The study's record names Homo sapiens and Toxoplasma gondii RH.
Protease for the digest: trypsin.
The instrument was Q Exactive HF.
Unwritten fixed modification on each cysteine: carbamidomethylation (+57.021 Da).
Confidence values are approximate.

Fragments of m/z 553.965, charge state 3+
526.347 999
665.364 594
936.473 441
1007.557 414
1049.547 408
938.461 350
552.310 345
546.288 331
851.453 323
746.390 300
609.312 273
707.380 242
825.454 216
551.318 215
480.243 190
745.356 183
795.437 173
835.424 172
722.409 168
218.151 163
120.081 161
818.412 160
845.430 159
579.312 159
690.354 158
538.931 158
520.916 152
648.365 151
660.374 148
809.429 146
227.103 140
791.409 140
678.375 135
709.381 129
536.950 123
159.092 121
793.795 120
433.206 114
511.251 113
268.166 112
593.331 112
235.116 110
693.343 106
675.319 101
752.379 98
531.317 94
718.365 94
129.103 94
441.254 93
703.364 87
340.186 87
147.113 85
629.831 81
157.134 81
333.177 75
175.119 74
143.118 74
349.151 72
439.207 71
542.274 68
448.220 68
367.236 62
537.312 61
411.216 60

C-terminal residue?
Lysine (K).

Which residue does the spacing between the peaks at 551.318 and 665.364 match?
A difference of 114.046 is observed; it matches asparagine (N), residue mass 114.043.

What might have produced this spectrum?
GIPHGFLSWNSFVAK
Assignment confidence: fairly confident

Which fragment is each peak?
[(120.08, "imm F"), (129.10, "y1-H2O+"), (143.12, "a2+"), (147.11, "y1+"), (159.09, "imm W"), (218.15, "y2+"), (268.17, "b3+"), (349.15, "internal NSF"), (439.21, "internal PHGF"), (448.22, "internal NSFV"), (551.32, "y5+"), (609.31, "b6+"), (665.36, "y6+"), (722.41, "b7+"), (791.41, "b8-H2O+"), (809.43, "b8+"), (851.45, "y7+"), (938.46, "y8+")]
Probably co-isolated: ALTVPELTQQVFDAK [z=3] - y3+ 333.18, y4+ 480.24, y5+ 579.31, y8+ 936.47